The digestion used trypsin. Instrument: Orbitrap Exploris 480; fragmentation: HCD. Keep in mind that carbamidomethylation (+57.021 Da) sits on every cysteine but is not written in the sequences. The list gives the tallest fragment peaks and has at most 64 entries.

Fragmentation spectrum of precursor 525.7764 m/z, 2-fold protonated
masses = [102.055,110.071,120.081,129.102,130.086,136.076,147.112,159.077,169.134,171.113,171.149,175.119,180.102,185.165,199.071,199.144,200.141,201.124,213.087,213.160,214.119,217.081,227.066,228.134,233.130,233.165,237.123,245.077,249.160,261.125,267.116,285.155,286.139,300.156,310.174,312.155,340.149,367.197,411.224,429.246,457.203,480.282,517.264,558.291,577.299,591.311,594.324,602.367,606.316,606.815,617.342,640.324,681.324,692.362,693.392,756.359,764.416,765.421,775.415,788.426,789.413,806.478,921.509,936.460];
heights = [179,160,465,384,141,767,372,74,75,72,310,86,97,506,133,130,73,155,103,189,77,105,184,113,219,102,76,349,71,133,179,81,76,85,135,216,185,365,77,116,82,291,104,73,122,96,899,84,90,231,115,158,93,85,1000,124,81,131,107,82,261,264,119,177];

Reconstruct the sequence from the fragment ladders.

Precursor m/z 525.7764, charge 2+, neutral mass 1049.538 Da.

From a start of water plus a proton (19.018), the y ions read from the C-terminal end:
y1 147.112: +128.094 = K
y2 310.174: +163.062 = Y
y3 367.197: +57.023 = G
y4 480.282: +113.085 = L/I
y5 594.324: +114.042 = N
y6 693.392: +99.068 = V
y7 806.478: +113.086 = L/I
y8 921.509: +115.031 = D
From the end of the y ladder to the whole peptide (MH+): 129.04 = E

The matching peptide is EDIVNLGYK; 1049.539 Da is its calculated mass. Caveat: nothing in these steps tells L from I.

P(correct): 0.99
Fragment annotation:
147.112	y1
310.174	y2
367.197	y3
480.282	y4
594.324	y5
693.392	y6
806.478	y7
921.509	y8
245.077	b2
129.102	y1-H2O
130.086	y1-NH3
577.299	y5-NH3
227.066	b2-H2O
340.149	b3-H2O
102.055	a1
217.081	a2
517.264	parent-NH3 2+
171.113	int(LG)
185.165	int(IV-CO)
200.141	int(NL-CO)
213.160	int(IV)
214.119	int(VN)
228.134	int(NL)
285.155	int(NLG)
136.076	imm. Y